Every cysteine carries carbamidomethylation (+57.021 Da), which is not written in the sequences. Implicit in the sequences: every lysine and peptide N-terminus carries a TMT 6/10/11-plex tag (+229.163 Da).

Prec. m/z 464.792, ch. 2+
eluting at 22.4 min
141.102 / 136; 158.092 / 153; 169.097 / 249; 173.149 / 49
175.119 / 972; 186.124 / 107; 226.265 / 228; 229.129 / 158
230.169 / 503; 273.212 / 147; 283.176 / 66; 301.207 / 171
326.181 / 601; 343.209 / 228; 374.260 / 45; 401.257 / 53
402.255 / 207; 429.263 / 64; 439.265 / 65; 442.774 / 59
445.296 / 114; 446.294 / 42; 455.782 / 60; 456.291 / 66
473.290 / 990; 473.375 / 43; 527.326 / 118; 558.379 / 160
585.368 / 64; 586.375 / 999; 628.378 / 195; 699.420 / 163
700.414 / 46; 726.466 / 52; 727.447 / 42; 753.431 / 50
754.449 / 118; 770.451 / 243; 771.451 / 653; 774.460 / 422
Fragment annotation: 141.102 int PA-CO; 158.092 y1-NH3+; 169.097 int PA; 175.119 y1+; 229.129 y2-NH3+; 230.169 whole tag; 273.212 a1+; 301.207 b1+; 326.181 y3-NH3+; 343.209 y3+; 374.260 a2+; 402.255 b2+; 439.265 y4-NH3+; 445.296 a3+; 455.782 p-H2O++; 456.291 y4+; 473.290 b3+; 527.326 y5+; 558.379 a4+; 586.375 b4+; 628.378 y6+
Best match: ATALPAR (secure, 98%)
Molecular formula: C38[13C]4H74N11[15N]O11
Monoisotopic mass: 927.5705 Da
Matched intensity: 71%
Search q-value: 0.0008
Source protein: Pre-mRNA-splicing factor SYF1 (XAB2, Q9HCS7)
Residues: 459-465
Protein's organism: Homo sapiens
Order taken from the database: P5-A6

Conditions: Organism(s): Homo sapiens. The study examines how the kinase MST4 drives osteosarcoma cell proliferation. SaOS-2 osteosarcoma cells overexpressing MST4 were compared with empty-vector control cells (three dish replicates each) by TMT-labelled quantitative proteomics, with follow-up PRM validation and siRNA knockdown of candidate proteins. Conditions of this sample: strain: SaOS-2; material: osteosarcoma cells; tmt mix: MST4 overexpression and empty vector control, three replicates each. Proteins were digested with trypsin. Mass spectrometer Orbitrap Fusion, fragmentation HCD.